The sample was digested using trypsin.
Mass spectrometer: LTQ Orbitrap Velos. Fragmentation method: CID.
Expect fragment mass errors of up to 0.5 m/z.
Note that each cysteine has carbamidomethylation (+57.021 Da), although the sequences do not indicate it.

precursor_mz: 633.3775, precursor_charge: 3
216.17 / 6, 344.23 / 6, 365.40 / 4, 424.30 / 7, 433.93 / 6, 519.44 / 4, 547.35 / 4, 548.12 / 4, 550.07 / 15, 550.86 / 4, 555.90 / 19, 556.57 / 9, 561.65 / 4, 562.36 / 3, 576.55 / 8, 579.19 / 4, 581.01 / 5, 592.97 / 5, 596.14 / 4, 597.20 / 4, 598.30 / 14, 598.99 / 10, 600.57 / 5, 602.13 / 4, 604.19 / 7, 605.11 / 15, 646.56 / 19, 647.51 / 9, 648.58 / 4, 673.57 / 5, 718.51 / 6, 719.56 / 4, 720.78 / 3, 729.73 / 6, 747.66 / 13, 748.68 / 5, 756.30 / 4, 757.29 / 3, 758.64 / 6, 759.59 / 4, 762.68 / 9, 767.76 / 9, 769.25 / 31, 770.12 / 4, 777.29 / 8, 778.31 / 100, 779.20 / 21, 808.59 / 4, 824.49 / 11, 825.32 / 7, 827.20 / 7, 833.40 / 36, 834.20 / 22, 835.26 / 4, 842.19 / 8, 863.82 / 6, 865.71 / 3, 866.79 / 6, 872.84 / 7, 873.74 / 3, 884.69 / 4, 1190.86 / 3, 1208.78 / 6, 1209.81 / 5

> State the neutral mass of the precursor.
With 1.00728 as the proton mass, (m/z − 1.00728) × 3 = 1897.111 Da.

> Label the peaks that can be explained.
{"y14++": 778.31, "y15-H2O++ or y15-NH3++": 833.40, "y14-H2O++ or b7-H2O": 769.25, "y6": 646.56, "y11++": 605.11, "y7": 747.66, "y6 13C": 647.51, "b14++": 767.76, "y10++": 556.57, "y15++": 842.19, "b3": 344.23, "b2": 216.17, "y11": 1208.78, "y7 13C": 748.68, "y11 13C": 1209.81, "y8": 884.69}

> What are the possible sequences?
1. SQQPLK[Label:13C(6)15N(2)]PQVHTPIAPIK[Label:13C(6)15N(2)] (0.99)